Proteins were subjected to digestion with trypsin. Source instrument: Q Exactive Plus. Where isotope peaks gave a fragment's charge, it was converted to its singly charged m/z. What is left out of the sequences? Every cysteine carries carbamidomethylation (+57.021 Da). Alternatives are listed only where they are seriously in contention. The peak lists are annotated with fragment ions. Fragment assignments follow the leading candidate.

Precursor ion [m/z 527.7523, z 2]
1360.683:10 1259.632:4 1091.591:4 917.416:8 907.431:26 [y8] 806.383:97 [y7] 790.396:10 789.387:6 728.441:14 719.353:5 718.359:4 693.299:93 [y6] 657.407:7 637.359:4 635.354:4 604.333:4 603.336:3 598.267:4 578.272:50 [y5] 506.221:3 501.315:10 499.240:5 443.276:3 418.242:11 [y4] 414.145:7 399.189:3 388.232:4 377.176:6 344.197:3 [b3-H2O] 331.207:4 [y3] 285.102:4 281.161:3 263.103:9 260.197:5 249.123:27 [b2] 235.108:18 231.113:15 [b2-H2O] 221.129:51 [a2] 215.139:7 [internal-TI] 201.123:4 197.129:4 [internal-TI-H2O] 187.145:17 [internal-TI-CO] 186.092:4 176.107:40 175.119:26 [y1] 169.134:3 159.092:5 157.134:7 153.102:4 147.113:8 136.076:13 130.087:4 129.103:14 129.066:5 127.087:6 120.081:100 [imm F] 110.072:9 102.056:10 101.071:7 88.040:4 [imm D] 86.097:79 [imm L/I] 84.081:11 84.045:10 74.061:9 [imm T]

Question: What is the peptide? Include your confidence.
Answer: FTIDCSGVR
Probability correct: 99%

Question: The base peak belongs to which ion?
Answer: What appears at m/z 120.081 is imm F, namely the immonium ion of phenylalanine.

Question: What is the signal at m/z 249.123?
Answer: The peak at m/z 249.123 is b2: the first 2 residues (FT), charge 1+.